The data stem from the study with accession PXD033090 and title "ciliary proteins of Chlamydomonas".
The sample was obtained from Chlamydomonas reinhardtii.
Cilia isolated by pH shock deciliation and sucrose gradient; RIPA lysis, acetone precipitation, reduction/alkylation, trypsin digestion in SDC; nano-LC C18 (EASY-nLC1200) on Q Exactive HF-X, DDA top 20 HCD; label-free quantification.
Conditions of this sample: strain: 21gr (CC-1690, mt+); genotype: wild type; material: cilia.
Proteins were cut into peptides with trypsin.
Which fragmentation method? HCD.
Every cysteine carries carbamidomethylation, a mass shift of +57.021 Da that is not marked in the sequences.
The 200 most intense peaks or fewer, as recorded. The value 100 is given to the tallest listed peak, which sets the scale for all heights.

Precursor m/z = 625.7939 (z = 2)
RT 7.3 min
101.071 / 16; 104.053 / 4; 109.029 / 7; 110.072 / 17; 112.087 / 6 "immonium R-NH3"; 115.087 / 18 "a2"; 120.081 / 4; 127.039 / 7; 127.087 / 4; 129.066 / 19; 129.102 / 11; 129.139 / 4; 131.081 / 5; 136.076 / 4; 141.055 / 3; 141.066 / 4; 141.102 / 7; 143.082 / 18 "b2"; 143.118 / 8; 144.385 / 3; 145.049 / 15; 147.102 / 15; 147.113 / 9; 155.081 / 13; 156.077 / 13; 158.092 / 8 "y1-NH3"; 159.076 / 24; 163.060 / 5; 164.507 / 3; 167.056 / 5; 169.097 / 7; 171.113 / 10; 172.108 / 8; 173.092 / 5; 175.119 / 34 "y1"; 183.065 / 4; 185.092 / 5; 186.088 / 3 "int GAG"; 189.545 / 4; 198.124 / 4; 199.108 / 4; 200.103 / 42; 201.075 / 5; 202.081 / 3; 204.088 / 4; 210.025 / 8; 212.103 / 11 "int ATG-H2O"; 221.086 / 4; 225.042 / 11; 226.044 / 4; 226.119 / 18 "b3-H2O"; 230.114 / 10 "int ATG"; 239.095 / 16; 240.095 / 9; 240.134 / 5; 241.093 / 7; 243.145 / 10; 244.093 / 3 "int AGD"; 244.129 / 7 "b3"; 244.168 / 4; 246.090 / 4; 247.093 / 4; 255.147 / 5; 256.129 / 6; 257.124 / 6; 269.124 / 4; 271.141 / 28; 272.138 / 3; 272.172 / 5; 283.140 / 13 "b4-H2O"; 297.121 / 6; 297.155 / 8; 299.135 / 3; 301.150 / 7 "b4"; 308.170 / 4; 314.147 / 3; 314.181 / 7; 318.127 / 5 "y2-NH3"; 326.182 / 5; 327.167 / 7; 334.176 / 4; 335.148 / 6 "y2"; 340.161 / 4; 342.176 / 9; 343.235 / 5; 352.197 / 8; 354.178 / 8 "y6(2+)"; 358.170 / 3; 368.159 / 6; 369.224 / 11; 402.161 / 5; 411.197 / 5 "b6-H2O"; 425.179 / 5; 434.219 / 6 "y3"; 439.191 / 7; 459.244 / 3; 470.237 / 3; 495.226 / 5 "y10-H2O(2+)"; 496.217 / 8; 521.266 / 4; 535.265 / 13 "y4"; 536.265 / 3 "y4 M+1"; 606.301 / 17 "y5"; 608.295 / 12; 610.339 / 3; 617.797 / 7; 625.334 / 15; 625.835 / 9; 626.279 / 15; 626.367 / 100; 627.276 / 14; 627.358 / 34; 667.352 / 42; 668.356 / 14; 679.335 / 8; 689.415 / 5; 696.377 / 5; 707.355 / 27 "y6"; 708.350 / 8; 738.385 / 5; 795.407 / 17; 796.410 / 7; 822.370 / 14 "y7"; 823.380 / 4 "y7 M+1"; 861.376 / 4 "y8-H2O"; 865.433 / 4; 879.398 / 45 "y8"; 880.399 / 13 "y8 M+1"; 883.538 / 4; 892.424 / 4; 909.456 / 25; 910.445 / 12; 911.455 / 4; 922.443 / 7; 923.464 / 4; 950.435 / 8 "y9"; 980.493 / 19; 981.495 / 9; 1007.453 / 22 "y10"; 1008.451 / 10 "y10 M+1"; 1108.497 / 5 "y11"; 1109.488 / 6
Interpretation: AATGAGDTATVCR
ID confidence: confident, 99%
Modifications: only the fixed ones
Precursor mass error: +0.9 ppm
Intensity explained: 27%
Bond coverage: 11 of 12
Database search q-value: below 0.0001
Organism: Chlamydomonas reinhardtii